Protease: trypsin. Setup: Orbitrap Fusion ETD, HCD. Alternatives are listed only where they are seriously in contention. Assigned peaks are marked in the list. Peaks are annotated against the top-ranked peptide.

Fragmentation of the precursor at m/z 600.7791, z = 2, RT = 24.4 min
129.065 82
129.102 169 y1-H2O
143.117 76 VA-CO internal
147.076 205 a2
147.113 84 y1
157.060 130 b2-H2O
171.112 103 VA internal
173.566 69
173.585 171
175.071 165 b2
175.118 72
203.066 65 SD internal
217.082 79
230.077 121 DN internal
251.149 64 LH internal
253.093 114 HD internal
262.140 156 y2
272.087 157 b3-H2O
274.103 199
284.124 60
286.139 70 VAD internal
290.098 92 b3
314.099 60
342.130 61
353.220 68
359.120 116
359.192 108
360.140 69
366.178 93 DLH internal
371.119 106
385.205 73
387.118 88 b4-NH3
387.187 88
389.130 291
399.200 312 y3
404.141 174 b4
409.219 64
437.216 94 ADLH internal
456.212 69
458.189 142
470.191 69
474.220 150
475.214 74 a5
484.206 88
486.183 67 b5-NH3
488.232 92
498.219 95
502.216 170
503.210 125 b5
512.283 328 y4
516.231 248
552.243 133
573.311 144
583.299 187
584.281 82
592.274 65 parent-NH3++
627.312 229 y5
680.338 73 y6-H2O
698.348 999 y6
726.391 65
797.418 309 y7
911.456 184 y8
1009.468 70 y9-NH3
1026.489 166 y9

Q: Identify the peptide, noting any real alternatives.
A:
* SSDNVADLHDK (prob. 0.99)

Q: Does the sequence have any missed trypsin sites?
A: None.